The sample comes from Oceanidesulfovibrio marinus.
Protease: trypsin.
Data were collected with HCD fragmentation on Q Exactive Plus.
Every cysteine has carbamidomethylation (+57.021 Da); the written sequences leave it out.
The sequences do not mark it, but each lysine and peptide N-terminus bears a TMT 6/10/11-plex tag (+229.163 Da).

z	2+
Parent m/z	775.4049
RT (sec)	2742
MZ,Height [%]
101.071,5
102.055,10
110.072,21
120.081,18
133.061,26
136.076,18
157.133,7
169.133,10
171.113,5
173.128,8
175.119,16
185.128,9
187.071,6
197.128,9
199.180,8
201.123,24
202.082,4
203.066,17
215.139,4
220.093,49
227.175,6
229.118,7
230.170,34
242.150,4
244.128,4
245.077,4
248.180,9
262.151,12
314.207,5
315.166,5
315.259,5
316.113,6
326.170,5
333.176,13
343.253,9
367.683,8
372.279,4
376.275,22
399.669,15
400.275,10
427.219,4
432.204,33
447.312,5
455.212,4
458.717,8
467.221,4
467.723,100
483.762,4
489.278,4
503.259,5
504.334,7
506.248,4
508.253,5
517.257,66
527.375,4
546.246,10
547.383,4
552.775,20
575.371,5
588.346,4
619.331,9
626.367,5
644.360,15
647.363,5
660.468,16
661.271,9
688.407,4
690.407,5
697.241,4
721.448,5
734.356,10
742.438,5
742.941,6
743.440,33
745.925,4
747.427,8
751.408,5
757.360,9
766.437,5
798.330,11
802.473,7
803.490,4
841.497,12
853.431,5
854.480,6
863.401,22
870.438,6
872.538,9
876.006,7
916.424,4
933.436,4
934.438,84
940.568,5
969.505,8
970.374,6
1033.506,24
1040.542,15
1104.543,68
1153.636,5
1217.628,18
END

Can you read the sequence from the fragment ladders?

In neutral form, the 2+ precursor at m/z 775.4049 has a mass of 1548.795 Da.

Take water plus a proton (19.018) as the start and read the y series from the C-terminus:
y1 133.061: +114.043 = N
y2 220.093: +87.032 = S
y3 333.176: +113.083 = L/I
From the last y ion to the whole peptide (MH+): 1216.63 = unidentified residues

With a proton (1.007) as the starting point, the b ladder from the N-terminus reads:
b2 506.248: +505.241 = a gap, perhaps E + M(+15.99), after taking off the terminal +229.16
b3 619.331: +113.083 = L/I
b4 734.356: +115.025 = D
b5 863.401: +129.045 = E
b6 934.438: +71.037 = A
b7 1033.506: +99.068 = V
b8 1104.543: +71.037 = A
b9 1217.628: +113.085 = L/I
Going from the last b ion to the whole peptide (MH+ minus water): 314.16 = unidentified residues

What the steps support is [gap 505.241]LDEAVALLSN; they leave the rest open. Read L as L or I.

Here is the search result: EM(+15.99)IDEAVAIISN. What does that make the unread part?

The gap of 505.241 is (+229.16)-EM(+15.99), calculated 505.241.
Calculated mass 1548.791 Da; observed 1548.795 Da.

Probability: 0.99
Fragment matches:
133.061	y1
220.093	y2
333.176	y3
506.248	b2
619.331	b3
734.356	b4
863.401	b5
934.438	b6
1033.506	b7
1104.543	b8
1217.628	b9
202.082	y2-H2O
203.066	y2-NH3
315.166	y3-H2O
870.438	b6-CH4SO
916.424	b6-H2O
969.505	b7-CH4SO
1040.542	b8-CH4SO
1153.636	b9-CH4SO
242.150	int(AVA)
314.207	int(IIS)
316.113	int(DEA)
102.055	Imm-E
230.170	cleaved tag
Another precursor seems to contribute: GLPELDGLNRPVLFYGETVHDNCPR [z=4] - y1 175.119, b2 400.275, y3 432.204, y4 546.246, b4 626.367, y5 661.271, y6 798.330, b6 854.480